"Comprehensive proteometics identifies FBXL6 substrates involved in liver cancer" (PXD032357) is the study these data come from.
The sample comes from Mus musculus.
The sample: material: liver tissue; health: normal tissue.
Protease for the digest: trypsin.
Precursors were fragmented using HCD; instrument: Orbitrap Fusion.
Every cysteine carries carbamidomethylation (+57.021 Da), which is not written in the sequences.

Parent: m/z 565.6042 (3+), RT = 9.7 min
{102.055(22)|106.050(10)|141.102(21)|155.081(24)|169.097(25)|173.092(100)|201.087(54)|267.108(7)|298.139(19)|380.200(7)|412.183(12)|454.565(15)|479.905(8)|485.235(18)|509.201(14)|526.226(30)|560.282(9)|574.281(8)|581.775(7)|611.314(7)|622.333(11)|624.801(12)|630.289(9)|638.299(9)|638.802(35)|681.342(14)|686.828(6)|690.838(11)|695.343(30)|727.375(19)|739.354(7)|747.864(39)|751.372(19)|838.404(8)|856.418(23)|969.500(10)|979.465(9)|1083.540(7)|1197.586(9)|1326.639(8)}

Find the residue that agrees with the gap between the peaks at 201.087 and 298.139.
Difference 97.052, in line with proline (P) (residue mass 97.053).

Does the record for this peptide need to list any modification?
Yes: a diglycine remnant of ubiquitin on K10.

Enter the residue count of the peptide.
14 residues long.

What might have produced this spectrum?
- AEPAENNLEK[GG]HELS - near certain

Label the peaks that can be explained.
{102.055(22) immonium E|106.050(10) y1|141.102(21) internal PA-28|155.081(24) unknown|169.097(25) internal PA|173.092(100) a2|201.087(54) b2|267.108(7) internal HE|298.139(19) b3|380.200(7) unknown|412.183(12) internal PAEN|454.565(15) unknown|479.905(8) unknown|485.235(18) y4|509.201(14) unknown|526.226(30) internal PAENN|560.282(9) unknown|574.281(8) unknown|581.775(7) unknown|611.314(7) unknown|622.333(11) internal LEK[GG]H|624.801(12) unknown|630.289(9) unknown|638.299(9) unknown|638.802(35) unknown|681.342(14) unknown|686.828(6) unknown|690.838(11) unknown|695.343(30) unknown|727.375(19) y5|739.354(7) y12-17^2+|747.864(39) y12^2+|751.372(19) unknown|838.404(8) y6-18|856.418(23) y6|969.500(10) y7|979.465(9) unknown|1083.540(7) y8|1197.586(9) y9|1326.639(8) y10}

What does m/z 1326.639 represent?
m/z 1326.639 is identified as y10, representing the last 10 residues (ENNLEKHELS), charge 1+.

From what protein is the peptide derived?
Aquaporin-9 (Aqp9, Q9JJJ3), residues 279 to 292.